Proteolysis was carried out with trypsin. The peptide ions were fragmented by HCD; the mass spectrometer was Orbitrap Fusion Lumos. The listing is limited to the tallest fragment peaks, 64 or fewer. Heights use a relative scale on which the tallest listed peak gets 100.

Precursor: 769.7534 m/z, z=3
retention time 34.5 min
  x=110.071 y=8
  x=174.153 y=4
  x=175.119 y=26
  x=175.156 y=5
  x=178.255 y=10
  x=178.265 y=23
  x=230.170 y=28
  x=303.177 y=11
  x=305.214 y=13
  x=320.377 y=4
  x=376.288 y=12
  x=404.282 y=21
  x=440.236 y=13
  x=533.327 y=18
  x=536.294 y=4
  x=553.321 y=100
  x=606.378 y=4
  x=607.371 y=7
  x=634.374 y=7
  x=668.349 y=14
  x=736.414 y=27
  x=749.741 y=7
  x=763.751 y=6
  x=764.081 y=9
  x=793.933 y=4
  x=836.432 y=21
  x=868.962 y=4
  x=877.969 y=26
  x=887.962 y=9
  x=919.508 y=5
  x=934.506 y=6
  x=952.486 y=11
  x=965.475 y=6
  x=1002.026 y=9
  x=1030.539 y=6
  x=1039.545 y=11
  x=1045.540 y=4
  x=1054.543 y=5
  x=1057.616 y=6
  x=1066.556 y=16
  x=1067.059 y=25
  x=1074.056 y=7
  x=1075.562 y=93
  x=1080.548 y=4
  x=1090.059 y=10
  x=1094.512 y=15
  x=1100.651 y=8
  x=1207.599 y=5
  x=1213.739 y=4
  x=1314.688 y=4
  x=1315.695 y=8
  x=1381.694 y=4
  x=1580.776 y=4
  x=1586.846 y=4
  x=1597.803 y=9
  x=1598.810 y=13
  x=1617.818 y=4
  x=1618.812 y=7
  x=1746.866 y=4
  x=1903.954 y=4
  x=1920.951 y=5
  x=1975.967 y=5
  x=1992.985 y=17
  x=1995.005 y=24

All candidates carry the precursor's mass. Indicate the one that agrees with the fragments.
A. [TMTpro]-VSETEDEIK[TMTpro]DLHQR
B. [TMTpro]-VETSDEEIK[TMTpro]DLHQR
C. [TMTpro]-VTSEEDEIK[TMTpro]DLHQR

[TMTpro]-VETSDEEIK[TMTpro]DLHQR (B). Matches among the b and y ions: 19 for A, 24 for B and 19 for C.

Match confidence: confident, 99%
Peak identities: 175.119: y1+; 303.177: y2+; 440.236: y3+; 553.321: y4+; 668.349: y5+; 1100.651: y6+; 1213.739: y7+; 607.371: y7++; 736.414: y9++; 1586.846: y10+; 793.933: y10++; 887.962: y12++; 1903.954: y13+; 952.486: y13++; 404.282: b1+; 533.327: b2+; 634.374: b3+; 836.432: b5+; 965.475: b6+; 1094.512: b7+; 1207.599: b8+; 877.969: b10++; 934.506: b11++; 1067.059: b13++; 536.294: y4-NH3+; 868.962: b10-H2O++; 376.288: a1+; 606.378: a3+; 763.751: parent-H2O+++; 764.081: parent-NH3+++; 110.071: imm H; 305.214: intact tag